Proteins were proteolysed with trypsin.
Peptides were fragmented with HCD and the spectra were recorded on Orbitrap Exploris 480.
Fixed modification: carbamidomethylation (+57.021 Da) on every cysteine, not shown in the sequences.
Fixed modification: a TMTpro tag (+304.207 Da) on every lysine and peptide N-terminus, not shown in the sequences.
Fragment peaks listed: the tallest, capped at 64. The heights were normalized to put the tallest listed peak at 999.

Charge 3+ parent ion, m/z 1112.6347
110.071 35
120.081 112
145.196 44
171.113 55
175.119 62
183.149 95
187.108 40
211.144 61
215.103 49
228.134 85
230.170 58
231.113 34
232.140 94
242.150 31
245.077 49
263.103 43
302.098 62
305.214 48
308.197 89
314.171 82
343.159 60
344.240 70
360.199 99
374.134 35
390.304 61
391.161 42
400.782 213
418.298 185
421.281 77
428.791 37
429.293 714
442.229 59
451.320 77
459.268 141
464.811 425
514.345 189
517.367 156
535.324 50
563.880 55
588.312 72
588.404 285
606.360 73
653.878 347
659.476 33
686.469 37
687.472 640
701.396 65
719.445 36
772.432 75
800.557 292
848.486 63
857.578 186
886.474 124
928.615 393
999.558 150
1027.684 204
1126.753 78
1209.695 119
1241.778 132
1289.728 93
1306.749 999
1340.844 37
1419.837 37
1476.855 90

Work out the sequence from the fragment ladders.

Converting the precursor at m/z 1112.6347 (3+) to neutral mass gives 3334.882 Da.

Take water plus a proton (19.018) as the start and read the y series from the C-terminus:
y1 175.119: +156.101 = R
y2 232.140: +57.021 = G
y3 360.199: +128.059 = Q
y4 459.268: +99.069 = V
y5 588.312: +129.044 = E
y6 701.396: +113.084 = L/I
y7 772.432: +71.036 = A
y8 886.474: +114.042 = N
y9 999.558: +113.084 = L/I
y11 1209.695: +210.137 = a gap that could be L/I + P
y12 1306.749: +97.054 = P
y13 1419.837: +113.088 = L/I
y14 1476.855: +57.018 = G
Delta (MH+ - last y): 1859.03 = an unresolved gap

b ladder, read from the N-terminal end, beginning with a proton (1.007):
b1 418.298: +417.291 = L/I with the terminal +304.21
b2 517.367: +99.069 = V
b3 588.404: +71.037 = A
b4 687.472: +99.068 = V
b5 800.557: +113.085 = L/I
b6 857.578: +57.021 = G
b7 928.615: +71.037 = A
b8 1027.684: +99.069 = V
b9 1126.753: +99.069 = V
b10 1241.778: +115.025 = D
b11 1340.844: +99.066 = V

Given the precursor mass, the b ion at 1340.844 and the y ion at 1476.855 break bonds that are 519.20 apart: an unresolved gap

Together the steps give LVAVLGAVVDV[gap 519.20]GLP[gap 210.137]LNALEVQGR, with each open stretch written as its mass. L stands for leucine or isoleucine, which have the same mass.

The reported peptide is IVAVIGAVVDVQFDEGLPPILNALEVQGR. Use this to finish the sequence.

Gap 519.20 -> QFDE (519.197)
Gap 210.137 -> PI (210.137)
Peptide mass: 3334.883 Da (calculated).

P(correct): 0.99
Annotated peaks:
- 1306.75: y12
- 687.47: b4
- 928.62: b7
- 653.88: y12++
- 800.56: b5
- 588.40: b3
- 1027.68: b8
- 857.58: b6
- 418.30: b1
- 517.37: b2
- 999.56: y9
- 459.27: y4
- 1241.78: b10
- 886.47: y8
- 1209.70: y11
- 120.08: imm(F)
- 360.20: y3
- 183.15: int(LP-CO)
- 232.14: y2
- 1289.73: y12-NH3
- 1476.86: y14
- 308.20: int(LPP)
- 228.13: int(VQ)
- 314.17: int(VVD)
- 1126.75: b9
- 421.28: int(LPPI)
- 772.43: y7
- 606.36: int(PPILNA)
- 588.31: y5
- 701.40: y6
- 175.12: y1
- 302.10: int(DEG)
- 390.30: a1
- 211.14: int(LP)
- 343.16: int(DVQ)
- 442.23: int(VDVQ)
- 171.11: int(VA)
- 535.32: int(PPILN)
- 245.08: int(DE)
- 215.10: int(VD)
- 305.21: cleaved tag
- 263.10: int(FD)
- 391.16: int(QFD)
- 187.11: int(VD-CO)
- 1419.84: y13
- 1340.84: b11
- 659.48: a4
- 242.15: int(IGA)